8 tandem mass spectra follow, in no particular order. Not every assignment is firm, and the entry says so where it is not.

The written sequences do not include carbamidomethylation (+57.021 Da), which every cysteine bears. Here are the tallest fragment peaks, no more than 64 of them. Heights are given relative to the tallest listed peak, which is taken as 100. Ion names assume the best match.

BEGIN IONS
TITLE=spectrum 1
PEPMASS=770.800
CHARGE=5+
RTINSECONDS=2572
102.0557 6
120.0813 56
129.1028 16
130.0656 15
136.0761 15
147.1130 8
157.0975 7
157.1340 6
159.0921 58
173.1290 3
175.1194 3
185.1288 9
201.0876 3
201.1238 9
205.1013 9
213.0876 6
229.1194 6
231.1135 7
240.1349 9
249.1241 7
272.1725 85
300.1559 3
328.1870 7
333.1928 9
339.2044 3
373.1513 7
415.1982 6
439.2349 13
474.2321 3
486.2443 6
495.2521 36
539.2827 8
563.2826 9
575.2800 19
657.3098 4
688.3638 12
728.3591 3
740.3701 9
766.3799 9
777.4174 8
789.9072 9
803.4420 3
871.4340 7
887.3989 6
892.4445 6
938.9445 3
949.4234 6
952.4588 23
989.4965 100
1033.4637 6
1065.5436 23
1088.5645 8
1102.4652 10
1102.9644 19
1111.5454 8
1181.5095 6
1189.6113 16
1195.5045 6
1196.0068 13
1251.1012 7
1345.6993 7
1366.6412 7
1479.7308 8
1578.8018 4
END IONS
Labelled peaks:
  102.0557 imm(E)
  120.0813 imm(F)
  129.1028 y1-H2O
  136.0761 imm(Y)
  147.1130 y1
  157.0975 GV internal
  159.0921 imm(W)
  173.1290 VT-CO internal
  201.0876 AE internal
  201.1238 VT internal
  213.0876 PD internal
  229.1194 DL internal
  300.1559 VAE internal
  328.1870 DLV internal
  333.1928 y2
  415.1982 IWD internal
  439.2349 b3
  486.2443 y8-H2O++
  495.2521 y8++
  563.2826 y4
  657.3098 PDTITE internal
  740.3701 b11++
  766.3799 b6
  777.4174 y6
  789.9072 b12++
  892.4445 y7
  952.4588 b7
  989.4965 y8
  1065.5436 b8
  1088.5645 y9
  1189.6113 y10
  1345.6993 y12
  1366.6412 b10
  1479.7308 b11
  1578.8018 b12
First choice: KYFPETWIWDLVVVN[Deamidated]SAGVAEVGVTVPDTITEWK
How sure: 80%
Alternative assignments: KYFPETWIWDLVVVNSAGVAEVGVTVPDTITEWK at M+1, probability 10%
The extra dalton could be deamidation or an isotope peak.
Organism: Homo sapiens

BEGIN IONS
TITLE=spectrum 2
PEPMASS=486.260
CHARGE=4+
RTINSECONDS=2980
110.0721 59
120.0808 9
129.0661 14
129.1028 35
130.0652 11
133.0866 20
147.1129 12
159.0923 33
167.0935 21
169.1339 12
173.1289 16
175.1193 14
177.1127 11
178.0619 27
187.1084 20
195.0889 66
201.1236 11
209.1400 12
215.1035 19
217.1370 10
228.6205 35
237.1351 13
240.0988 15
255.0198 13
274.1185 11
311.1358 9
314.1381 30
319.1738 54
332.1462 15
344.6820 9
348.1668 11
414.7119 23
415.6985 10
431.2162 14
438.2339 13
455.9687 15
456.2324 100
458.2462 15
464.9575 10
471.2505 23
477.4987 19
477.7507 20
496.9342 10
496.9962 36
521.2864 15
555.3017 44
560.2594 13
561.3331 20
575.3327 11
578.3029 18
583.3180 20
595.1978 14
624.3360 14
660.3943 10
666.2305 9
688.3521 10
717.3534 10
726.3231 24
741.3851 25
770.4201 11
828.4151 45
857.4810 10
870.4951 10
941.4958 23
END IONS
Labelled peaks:
  110.0721 imm(H)
  159.0923 imm(W)
  167.0935 a2
  173.1289 LS-CO internal
  175.1193 y1
  187.1084 VD-CO internal
  195.0889 b2
  201.1236 LS internal
  209.1400 HV-CO internal
  215.1035 VD internal
  228.6205 y4++
  237.1351 HV internal
  274.1185 SW internal
  314.1381 b3-H2O
  319.1738 y3
  332.1462 b3
  344.6820 b6++
  414.7119 y7++
  431.2162 b4
  456.2324 y4
  471.2505 y8++
  555.3017 y5
  560.2594 b5
  578.3029 y10++
  583.3180 y15+++
  688.3521 b6
  741.3851 y6
  828.4151 y7
  941.4958 y8
First choice: GHHVEKVDVLSWVHGSR
How sure: 99%
Mods: none
Bonds covered: 13 of 16
Organism: Homo sapiens

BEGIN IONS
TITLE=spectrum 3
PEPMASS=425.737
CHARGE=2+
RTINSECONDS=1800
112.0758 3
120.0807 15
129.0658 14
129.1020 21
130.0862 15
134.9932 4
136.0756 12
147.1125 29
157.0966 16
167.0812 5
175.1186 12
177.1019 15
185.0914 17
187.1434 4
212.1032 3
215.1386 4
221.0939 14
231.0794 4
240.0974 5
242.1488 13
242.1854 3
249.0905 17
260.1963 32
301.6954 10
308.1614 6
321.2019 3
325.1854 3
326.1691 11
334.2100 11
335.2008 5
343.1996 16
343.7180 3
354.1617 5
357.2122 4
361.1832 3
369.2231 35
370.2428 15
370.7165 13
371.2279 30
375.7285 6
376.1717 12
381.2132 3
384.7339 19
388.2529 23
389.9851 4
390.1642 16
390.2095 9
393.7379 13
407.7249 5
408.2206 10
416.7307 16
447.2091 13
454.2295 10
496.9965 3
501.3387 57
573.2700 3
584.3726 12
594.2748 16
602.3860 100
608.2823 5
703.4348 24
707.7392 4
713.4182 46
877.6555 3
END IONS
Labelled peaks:
  129.1020 y1-H2O
  130.0862 y1-NH3
  147.1125 y1
  185.0914 b2-CH4SO
  187.1434 TL-CO internal
  215.1386 TL internal
  221.0939 a2
  231.0794 b2-H2O
  242.1488 LQ internal
  242.1854 y2-H2O
  249.0905 b2
  260.1963 y2
  301.6954 y5++
  325.1854 TLQ-H2O internal
  343.1996 TLQ internal
  370.2428 y3-H2O
  371.2279 y3-NH3
  388.2529 y3
  393.7379 precursor-CH4SO++
  416.7307 precursor-H2O++
  501.3387 y4
  573.2700 b5-H2O
  584.3726 y5-H2O
  602.3860 y5
  703.4348 y6
First choice: M[Oxidation]TTLQLK
How sure: 99%
Mods: oxidation on M1
Bonds covered: 6 of 6
Organism: Homo sapiens

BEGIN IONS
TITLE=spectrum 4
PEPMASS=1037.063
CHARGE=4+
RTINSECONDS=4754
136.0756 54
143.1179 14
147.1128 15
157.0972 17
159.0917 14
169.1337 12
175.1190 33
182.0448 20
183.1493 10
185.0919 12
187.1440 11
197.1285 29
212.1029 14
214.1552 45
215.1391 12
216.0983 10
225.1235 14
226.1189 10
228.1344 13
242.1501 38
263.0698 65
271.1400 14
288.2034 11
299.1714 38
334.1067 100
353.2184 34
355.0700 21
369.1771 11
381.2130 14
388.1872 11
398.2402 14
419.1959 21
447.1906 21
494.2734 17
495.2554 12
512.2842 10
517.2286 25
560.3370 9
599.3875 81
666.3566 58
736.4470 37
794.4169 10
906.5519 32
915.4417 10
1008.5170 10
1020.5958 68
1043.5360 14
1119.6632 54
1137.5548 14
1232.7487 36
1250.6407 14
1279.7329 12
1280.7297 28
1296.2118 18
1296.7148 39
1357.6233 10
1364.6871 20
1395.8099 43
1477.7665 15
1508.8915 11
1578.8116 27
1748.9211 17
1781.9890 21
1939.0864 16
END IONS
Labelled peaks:
  136.0756 imm(Y)
  157.0972 GV internal
  175.1190 y1
  185.0919 PS internal
  187.1440 TL-CO internal
  197.1285 TL-H2O internal
  212.1029 NP internal
  214.1552 a2
  215.1391 TL internal
  225.1235 b2-NH3
  242.1501 b2
  271.1400 GVN internal
  288.2034 y2
  299.1714 b3
  381.2130 b4-NH3
  398.2402 b4
  494.2734 b5-H2O
  495.2554 b5-NH3
  512.2842 b5
  560.3370 y10++
  599.3875 y5
  736.4470 y6
  906.5519 y8
  1020.5958 y9
  1119.6632 y10
  1232.7487 y11
  1296.2118 y25++
  1296.7148 y25++ 13C
  1395.8099 y12
  1508.8915 y13
  1781.9890 y16
First choice: QLGVNPSTTGTQELKPGLEGSLGVGDTLYLVNGLHPLTLR
How sure: 90%
Mods: none
Bonds covered: 16 of 39
Organism: Homo sapiens

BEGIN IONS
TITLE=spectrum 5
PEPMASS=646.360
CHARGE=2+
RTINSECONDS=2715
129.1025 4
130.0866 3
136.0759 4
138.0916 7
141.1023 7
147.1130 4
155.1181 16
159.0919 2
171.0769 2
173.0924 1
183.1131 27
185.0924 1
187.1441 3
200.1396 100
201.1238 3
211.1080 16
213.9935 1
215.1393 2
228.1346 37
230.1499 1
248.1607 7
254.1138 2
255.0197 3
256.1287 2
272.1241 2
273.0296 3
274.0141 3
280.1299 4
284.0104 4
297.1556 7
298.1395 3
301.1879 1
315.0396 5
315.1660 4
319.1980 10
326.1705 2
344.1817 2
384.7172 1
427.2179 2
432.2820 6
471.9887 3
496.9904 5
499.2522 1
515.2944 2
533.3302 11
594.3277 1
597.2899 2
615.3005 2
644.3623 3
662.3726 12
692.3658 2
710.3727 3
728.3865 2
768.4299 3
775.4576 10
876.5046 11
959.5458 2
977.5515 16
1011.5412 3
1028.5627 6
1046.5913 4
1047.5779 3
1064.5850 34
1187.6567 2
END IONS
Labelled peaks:
  129.1025 y1-H2O
  130.0866 y1-NH3
  147.1130 y1
  173.0924 AT internal
  183.1131 LS-H2O internal
  187.1441 TL-CO internal
  200.1396 a2
  201.1238 LS internal
  211.1080 b2-NH3
  215.1393 TL internal
  228.1346 b2
  230.1499 y2-H2O
  248.1607 y2
  297.1556 b3-H2O
  298.1395 b3-NH3
  301.1879 y3-H2O
  315.1660 b3
  319.1980 y3
  326.1705 TLQ[Deamidated]-H2O internal
  344.1817 TLQ[Deamidated] internal
  432.2820 y4
  499.2522 b5-H2O
  533.3302 y5
  644.3623 y6-H2O
  662.3726 y6
  775.4576 y7
  876.5046 y8
  959.5458 y9-H2O
  977.5515 y9
  1064.5850 y10
First choice: NLSTTLQ[Deamidated]TIATK
How sure: 99%
Mods: deamidation on Q7
Bonds covered: 10 of 11
Organism: Homo sapiens

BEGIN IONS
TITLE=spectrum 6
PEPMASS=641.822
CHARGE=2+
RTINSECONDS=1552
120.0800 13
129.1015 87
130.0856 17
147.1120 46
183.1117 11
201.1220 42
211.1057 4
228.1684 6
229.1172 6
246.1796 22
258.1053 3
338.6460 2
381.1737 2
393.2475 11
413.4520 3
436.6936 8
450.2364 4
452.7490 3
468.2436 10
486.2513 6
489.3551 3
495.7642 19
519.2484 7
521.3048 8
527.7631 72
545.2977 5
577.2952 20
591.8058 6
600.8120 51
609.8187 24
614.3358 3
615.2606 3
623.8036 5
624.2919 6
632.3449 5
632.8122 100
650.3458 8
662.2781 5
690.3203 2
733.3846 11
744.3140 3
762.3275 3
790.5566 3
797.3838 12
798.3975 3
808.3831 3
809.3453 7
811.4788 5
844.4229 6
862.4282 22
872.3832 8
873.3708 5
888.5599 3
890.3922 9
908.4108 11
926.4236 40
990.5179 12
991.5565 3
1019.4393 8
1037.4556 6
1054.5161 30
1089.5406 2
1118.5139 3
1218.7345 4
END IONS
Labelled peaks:
  120.0800 imm(F)
  129.1015 y1-H2O
  130.0856 y1-NH3
  147.1120 y1
  201.1220 a2
  211.1057 b2-H2O
  228.1684 y2-H2O
  229.1172 b2
  246.1796 y2
  258.1053 EQ internal
  393.2475 y3
  436.6936 b7-H2O++
  468.2436 b4-H2O
  486.2513 b4
  495.7642 y8-CH4SO++
  519.2484 y8-NH3++
  521.3048 y4
  527.7631 y8++
  545.2977 y9-CH4SO++
  577.2952 y9++
  609.8187 precursor-CH4SO++
  632.8122 precursor-H2O++
  650.3458 y5
  733.3846 y6-CH4SO
  744.3140 b6-H2O
  762.3275 b6
  797.3838 y6
  862.4282 y7-CH4SO
  872.3832 b7-H2O
  890.3922 b7
  908.4108 y7-H2O
  926.4236 y7
  990.5179 y8-CH4SO
  1019.4393 b8-H2O
  1037.4556 b8
  1054.5161 y8
  1118.5139 b9-H2O
First choice: EVKEM[Oxidation]EQFVK
How sure: 99%
Mods: oxidation on M5
Bonds covered: 9 of 9
Organism: Homo sapiens

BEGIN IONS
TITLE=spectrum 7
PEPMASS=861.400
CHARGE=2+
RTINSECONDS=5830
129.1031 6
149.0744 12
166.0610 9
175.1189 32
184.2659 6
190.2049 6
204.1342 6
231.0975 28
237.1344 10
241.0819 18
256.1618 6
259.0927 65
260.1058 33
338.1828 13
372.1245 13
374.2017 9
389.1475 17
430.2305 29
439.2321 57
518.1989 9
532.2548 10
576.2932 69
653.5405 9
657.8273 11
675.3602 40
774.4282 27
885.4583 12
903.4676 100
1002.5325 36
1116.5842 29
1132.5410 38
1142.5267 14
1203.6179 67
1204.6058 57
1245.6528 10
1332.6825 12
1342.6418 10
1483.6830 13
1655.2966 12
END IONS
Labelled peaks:
  175.1189 y1
  231.0975 a2
  237.1344 VH internal
  241.0819 b2-H2O
  259.0927 b2
  260.1058 MQ internal
  338.1828 y2
  372.1245 b3-H2O
  389.1475 EMQ internal
  439.2321 y3
  518.1989 b4
  576.2932 y4
  657.8273 y11-NH3++
  675.3602 y5
  774.4282 y6
  885.4583 y7-H2O
  903.4676 y7
  1002.5325 y8
  1116.5842 y9
  1203.6179 y10
First choice: EEMQSNVEVVHTYR at M+1
How sure: 90%
Mods: none
Bonds covered: 11 of 13
Organism: Homo sapiens

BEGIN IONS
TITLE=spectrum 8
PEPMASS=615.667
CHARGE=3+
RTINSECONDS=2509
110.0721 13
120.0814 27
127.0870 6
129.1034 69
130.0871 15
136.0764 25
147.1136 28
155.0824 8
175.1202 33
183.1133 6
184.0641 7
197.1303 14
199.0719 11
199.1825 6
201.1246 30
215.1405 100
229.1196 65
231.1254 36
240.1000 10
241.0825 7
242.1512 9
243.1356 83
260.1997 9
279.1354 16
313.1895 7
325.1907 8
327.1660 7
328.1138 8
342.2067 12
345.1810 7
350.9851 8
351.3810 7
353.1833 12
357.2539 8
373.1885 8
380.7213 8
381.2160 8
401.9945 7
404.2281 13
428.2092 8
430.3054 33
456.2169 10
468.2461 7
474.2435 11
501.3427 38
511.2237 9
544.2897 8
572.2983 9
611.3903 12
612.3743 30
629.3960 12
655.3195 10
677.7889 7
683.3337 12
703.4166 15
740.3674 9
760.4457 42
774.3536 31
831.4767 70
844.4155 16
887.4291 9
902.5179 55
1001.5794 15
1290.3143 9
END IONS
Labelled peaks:
  129.1034 y1-H2O
  130.0871 y1-NH3
  147.1136 y1
  215.1405 a2
  242.1512 VAA internal
  243.1356 b2
  260.1997 y2
  327.1660 ESK-H2O internal
  345.1810 ESK internal
  380.7213 y7++
  430.3054 y4
  501.3427 y5
  612.3743 y6-NH3
  629.3960 y6
  760.4457 y7
  831.4767 y8
  844.4155 b7
  902.5179 y9
  1001.5794 y10
First choice: LEESKEQVAAMQAGLLK
How sure: 99%
Mods: none
Bonds covered: 10 of 16
Organism: Homo sapiens

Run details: The sample derives from Homo sapiens. Peptides were generated by digestion with trypsin. MS2 fragmentation method: HCD.